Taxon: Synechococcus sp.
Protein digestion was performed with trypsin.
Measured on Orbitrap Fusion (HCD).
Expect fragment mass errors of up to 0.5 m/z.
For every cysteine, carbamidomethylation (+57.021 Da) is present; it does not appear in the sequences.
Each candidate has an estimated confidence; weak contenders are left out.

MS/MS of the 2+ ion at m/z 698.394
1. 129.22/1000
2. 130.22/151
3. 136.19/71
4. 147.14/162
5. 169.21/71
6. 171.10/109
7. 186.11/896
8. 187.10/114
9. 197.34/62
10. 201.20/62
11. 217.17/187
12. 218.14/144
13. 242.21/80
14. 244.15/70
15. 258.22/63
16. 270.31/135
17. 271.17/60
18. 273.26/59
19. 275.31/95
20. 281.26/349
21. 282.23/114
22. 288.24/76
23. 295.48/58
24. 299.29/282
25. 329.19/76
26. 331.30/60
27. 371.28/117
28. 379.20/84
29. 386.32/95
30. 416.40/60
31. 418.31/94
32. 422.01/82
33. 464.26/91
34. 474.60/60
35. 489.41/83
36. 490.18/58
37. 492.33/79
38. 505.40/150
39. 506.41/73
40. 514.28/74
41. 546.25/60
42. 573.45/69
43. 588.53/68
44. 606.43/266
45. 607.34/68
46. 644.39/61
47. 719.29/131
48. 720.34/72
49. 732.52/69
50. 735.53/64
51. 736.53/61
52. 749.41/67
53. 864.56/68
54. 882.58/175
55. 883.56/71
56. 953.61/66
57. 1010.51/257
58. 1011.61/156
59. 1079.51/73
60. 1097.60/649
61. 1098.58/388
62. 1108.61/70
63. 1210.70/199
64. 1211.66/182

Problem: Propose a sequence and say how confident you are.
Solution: GKISGAYITSSLAK
Probability correct: 0.99

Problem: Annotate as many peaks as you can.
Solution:
ion	m/z
y1	147.14
y3	331.30
y4	418.31
y5	505.40
y6	606.43
y7	719.29
y8	882.58
y9	953.61
y10	1010.51
y11	1097.60
y12	1210.70
b2	186.11
b3	299.29
b4	386.32
b6	514.28
y1-H2O	129.22
y2-NH3	201.20
y8-H2O	864.56
y11-H2O	1079.51
b2-NH3	169.21
b3-H2O	281.26
imm(Y)	136.19
y6 isotope	607.34
y7 isotope	720.34
y8 isotope	883.56
y10 isotope	1011.61
y11 isotope	1098.58
y12 isotope	1211.66

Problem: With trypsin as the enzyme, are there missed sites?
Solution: Uncut after K2; total 1.

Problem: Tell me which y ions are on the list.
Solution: y1, y3, y4, y5, y6, y7, y8, y9, y10, y11 and y12.

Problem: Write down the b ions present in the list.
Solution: b2, b3, b4 and b6.